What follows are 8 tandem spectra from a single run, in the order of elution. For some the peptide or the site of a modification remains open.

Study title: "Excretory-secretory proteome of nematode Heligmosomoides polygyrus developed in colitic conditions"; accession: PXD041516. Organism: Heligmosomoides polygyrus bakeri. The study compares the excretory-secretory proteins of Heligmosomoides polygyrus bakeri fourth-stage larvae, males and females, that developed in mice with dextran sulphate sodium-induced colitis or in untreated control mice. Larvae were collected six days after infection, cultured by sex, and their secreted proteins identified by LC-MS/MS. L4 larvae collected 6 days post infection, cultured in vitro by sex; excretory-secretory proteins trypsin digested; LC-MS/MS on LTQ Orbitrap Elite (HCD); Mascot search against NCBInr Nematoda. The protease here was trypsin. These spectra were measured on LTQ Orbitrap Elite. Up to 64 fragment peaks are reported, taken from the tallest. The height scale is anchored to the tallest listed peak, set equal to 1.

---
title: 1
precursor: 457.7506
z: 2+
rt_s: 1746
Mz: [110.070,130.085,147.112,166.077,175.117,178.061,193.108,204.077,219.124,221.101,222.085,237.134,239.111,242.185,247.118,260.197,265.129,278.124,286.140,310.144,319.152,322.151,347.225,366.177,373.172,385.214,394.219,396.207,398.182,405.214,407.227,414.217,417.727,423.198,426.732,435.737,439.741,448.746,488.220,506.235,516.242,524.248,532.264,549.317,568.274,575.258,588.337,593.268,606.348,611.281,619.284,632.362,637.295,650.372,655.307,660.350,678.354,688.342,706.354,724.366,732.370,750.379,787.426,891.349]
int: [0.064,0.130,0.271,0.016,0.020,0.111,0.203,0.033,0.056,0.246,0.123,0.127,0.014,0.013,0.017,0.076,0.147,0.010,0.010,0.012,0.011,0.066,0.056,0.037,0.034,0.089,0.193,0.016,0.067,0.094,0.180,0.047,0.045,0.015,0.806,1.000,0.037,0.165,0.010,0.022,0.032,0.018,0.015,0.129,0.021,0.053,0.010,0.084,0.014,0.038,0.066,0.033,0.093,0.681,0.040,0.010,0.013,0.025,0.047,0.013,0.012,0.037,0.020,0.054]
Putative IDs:
* (+26)-THTTTSLK: fairly confident, 85%
Calculated mass: 913.4869 Da | Matched intensity: 39% | Protein: GLOBIN domain-containing protein (HPBE_LOCUS14590, A0A183G0G6)
Labelled peaks:
650.372	y6
147.112	y1
394.219	y7++
448.746	precursor-H2O++
265.129	b2
130.085	y1-NH3
549.317	y5
237.134	a2
637.295	b6-H2O
385.214	y7-H2O++
260.197	y2
110.070	immonium H
347.225	y3
655.307	b6
750.379	b7-H2O
366.177	b3
632.362	y6-H2O
568.274	b5
787.426	y7
247.118	b2-H2O
242.185	y2-H2O
319.152	b6-H2O++

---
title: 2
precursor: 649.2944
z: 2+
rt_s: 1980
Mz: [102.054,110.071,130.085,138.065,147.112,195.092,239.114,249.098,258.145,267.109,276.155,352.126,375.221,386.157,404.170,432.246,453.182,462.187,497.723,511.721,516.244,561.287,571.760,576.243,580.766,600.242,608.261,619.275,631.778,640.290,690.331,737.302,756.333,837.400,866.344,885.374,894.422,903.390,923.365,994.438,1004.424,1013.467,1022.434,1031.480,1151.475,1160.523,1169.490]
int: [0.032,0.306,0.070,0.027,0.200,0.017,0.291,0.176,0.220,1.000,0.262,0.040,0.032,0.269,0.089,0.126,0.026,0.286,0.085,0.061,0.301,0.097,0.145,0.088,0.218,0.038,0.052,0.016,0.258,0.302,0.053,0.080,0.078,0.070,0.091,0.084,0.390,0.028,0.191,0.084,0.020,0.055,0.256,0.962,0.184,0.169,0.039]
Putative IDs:
* HEHGFEEGVEK: confident, 99%
Chemical formula: C56H80N16O20 | Calculated mass: 1296.5735 Da | Matched intensity: 91% | Protein: F-BAR domain-containing protein (HPBE_LOCUS9834, A0A3P7ZEG5)
Labelled peaks:
267.109	b2
1031.480	y9
894.422	y8
110.071	immonium H
640.290	precursor-H2O++
516.244	y9++
239.114	a2
462.187	b8++
386.157	b3-H2O
276.155	y2
1022.434	b9
258.145	y2-H2O
580.766	y10++
147.112	y1
923.365	b8
1151.475	b10
249.098	b2-H2O
1160.523	y10
571.760	y10-H2O++
432.246	y4
561.287	y5
866.344	b7
404.170	b3
576.243	b10++
994.438	a9
737.302	b6
837.400	y7
130.085	y1-NH3
511.721	b9++
1013.467	y9-H2O
690.331	y6
608.261	b5
375.221	y3
102.054	immonium E
453.182	b8-H2O++
1004.424	b9-H2O

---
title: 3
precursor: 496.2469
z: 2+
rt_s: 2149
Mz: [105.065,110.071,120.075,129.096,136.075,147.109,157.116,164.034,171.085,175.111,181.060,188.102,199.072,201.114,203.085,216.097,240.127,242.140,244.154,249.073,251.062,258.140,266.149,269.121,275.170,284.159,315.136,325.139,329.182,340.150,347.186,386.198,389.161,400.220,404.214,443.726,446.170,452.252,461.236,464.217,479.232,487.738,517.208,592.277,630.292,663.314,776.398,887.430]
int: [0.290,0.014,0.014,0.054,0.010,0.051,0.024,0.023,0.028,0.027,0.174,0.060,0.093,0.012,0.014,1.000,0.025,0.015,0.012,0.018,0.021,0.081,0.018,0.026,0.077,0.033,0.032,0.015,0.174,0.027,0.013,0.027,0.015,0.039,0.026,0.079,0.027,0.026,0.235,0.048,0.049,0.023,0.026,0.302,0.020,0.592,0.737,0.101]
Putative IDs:
* SQLAMGQ(deam)QK: fairly confident, 95%
Chemical formula: C40H70N12O15S | Calculated mass: 990.4804 Da | Matched intensity: 72%
Labelled peaks:
216.097	b2
776.398	y7
663.314	y6
592.277	y5
461.236	y4
329.182	b3
887.430	y8-NH3
199.072	b2-NH3
275.170	y2
188.102	a2
400.220	b4
446.170	MGQ(deam)Q internal
404.214	y3
487.738	precursor-NH3++
203.085	AM internal

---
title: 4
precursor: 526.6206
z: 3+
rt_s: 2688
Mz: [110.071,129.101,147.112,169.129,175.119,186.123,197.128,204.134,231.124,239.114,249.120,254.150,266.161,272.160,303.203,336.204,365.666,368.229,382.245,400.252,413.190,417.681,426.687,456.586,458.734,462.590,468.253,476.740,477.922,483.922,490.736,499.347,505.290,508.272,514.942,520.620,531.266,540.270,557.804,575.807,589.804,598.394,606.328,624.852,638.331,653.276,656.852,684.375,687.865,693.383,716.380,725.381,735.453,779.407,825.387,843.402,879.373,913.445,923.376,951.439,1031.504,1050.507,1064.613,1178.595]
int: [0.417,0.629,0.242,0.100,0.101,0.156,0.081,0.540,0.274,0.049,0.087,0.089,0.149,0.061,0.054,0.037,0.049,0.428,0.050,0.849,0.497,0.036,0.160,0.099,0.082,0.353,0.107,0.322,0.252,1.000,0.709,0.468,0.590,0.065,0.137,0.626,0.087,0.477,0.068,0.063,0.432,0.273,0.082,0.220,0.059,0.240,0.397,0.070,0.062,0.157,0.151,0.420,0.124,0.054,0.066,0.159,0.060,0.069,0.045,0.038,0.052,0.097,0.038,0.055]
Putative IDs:
* KHTM(ox)ESLHVVPVGK: leaning, 75%
Labelled peaks:
483.922	y13+++
400.252	y4
490.736	b8++
129.101	y1-H2O
520.620	precursor-H2O+++
505.290	precursor-CH4SO+++
204.134	y2
540.270	b9++
589.804	b10++
368.229	y7++
725.381	y13++
110.071	immonium H
656.852	y12++
598.394	y6
147.112	y1
624.852	y12-CH4SO++
843.402	b7
693.383	y13-CH4SO++
186.123	y2-H2O
716.380	b13++
266.161	b2
735.453	y7
254.150	PVG internal
531.266	b9-H2O++
606.328	y11++
197.128	VP internal
825.387	b7-H2O
687.865	b12++
638.331	b11++
1178.595	b10
779.407	b7-CH4SO
303.203	y3
382.245	y4-H2O
239.114	HT internal
365.666	b6++
1064.613	y10
336.204	HVV internal

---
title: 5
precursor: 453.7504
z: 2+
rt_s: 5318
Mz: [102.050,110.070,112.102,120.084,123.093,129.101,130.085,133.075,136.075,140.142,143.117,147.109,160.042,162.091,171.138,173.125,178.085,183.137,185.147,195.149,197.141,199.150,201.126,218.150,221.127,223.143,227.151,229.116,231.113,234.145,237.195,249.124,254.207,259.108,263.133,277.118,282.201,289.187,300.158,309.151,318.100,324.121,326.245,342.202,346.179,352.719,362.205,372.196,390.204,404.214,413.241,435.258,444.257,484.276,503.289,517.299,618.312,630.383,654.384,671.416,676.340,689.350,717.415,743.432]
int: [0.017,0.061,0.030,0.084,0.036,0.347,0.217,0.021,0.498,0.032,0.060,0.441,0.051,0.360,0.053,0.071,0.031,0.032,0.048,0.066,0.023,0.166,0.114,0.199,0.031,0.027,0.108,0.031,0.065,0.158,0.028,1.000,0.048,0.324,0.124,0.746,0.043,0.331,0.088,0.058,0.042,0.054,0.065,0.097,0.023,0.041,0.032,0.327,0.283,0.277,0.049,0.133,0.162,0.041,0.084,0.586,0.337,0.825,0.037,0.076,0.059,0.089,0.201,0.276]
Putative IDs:
* (+26)-YSLLDAAK: fairly confident, 85%
Calculated mass: 905.4858 Da | Matched intensity: 71% | Protein: Venom allergen/ancylostoma secreted protein-like 10 (G4XWX9)
Labelled peaks:
249.124	a2
630.383	y6
277.118	b2
517.299	y5
136.075	immonium Y
162.091	a1
129.101	y1-H2O
618.312	b5
289.187	y3
372.196	b3-H2O
259.108	b2-H2O
390.204	b3
404.214	y4
130.085	y1-NH3
717.415	y7
218.150	y2
201.126	y2-NH3
342.202	LLD internal
689.350	b6
300.158	LDA internal
503.289	b4
413.241	LLDA internal
362.205	a3

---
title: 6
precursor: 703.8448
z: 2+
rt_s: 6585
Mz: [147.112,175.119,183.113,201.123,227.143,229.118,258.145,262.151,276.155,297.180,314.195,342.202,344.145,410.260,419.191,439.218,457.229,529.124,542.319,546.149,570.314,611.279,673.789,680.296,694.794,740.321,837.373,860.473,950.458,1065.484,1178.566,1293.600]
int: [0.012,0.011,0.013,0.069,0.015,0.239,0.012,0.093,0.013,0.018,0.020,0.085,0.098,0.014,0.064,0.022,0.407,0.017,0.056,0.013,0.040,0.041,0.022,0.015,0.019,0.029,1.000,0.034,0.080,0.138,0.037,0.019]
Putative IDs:
* LDIDIPESFDSR: confident, 99%
Chemical formula: C61H95N15O23 | Calculated mass: 1405.6725 Da | Matched intensity: 91%
Labelled peaks:
837.373	y7
457.229	b4
229.118	b2
1065.484	y9
344.145	DID internal
262.151	y2
342.202	b3
950.458	y8
201.123	a2
419.191	y7++
542.319	a5
611.279	y5
570.314	b5
1178.566	y10
740.321	y6
439.218	b4-H2O
1293.600	y11
175.119	y1

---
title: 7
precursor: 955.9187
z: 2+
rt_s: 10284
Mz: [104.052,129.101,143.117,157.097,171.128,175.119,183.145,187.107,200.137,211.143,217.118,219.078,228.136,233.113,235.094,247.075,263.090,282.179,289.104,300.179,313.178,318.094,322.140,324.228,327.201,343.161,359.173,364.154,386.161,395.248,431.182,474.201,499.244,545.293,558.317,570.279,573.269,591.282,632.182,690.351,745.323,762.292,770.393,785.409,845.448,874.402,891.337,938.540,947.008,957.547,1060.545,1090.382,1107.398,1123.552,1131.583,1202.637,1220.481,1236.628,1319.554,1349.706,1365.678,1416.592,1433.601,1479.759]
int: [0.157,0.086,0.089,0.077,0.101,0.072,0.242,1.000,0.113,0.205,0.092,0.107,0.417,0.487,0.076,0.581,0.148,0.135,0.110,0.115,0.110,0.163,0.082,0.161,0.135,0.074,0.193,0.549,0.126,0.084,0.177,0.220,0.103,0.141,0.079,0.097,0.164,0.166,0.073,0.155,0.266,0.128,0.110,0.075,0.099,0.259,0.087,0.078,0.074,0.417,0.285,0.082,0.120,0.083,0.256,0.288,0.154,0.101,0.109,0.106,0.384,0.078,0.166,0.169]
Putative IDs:
* GVNDC(mmts)NLESEIVGGIMDV with an M+1 precursor: confident, 99%
Chemical formula: C77H128N20O30S3 | Calculated mass: 1908.8267 Da | Matched intensity: 33% | Protein: Pept_C1 domain-containing protein (HPBE_LOCUS12102, A0A183FV18)
Labelled peaks:
364.154	y3
233.113	y2
228.136	GGI internal
359.173	GGIM internal
591.282	y6
1433.601	b14
573.269	y6-H2O
104.052	immonium M
690.351	y7
1220.481	b11
327.201	IVGG internal
762.292	b7
386.161	b4
1107.398	b10
1319.554	b12
891.337	b8
129.101	a2
1090.382	b10-NH3
1416.592	b14-NH3
157.097	b2
785.409	y8-H2O
632.182	b6-NH3

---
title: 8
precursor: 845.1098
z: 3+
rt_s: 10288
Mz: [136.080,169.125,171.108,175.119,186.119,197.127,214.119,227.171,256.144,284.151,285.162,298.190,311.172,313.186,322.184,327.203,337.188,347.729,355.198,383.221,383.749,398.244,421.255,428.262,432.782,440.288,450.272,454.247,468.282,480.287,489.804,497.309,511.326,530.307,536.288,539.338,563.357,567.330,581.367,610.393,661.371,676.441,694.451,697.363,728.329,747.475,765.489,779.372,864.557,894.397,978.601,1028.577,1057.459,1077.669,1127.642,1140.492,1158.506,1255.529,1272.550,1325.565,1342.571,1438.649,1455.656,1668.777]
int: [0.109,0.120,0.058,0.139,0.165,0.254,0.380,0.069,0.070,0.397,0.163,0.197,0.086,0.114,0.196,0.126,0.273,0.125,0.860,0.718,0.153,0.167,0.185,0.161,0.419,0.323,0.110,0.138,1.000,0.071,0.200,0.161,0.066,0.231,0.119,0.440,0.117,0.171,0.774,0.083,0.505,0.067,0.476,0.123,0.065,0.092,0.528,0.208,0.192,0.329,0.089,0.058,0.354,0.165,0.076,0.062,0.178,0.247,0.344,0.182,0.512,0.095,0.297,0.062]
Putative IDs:
* (+26)-LGTGLLLAVNVLANTYDNEDVFR: leaning, 75%
Labelled peaks:
468.282	b5
355.198	b4
581.367	b6
765.489	b8
694.451	b7
214.119	VN internal
1057.459	y8
1272.550	y10
894.397	y7
440.288	a5
337.188	b4-H2O
197.127	b2
1255.529	y10-NH3
779.372	y6
322.184	y2
864.557	b9
421.255	y3
1325.565	y11-H2O
1158.506	y9
1077.669	b11
175.119	y1
327.203	a4
536.288	y4
563.357	b6-H2O
313.186	VNV internal
450.272	b5-H2O
1438.649	y12-H2O
747.475	b8-H2O
978.601	b10
676.441	b7-H2O
1140.492	y9-H2O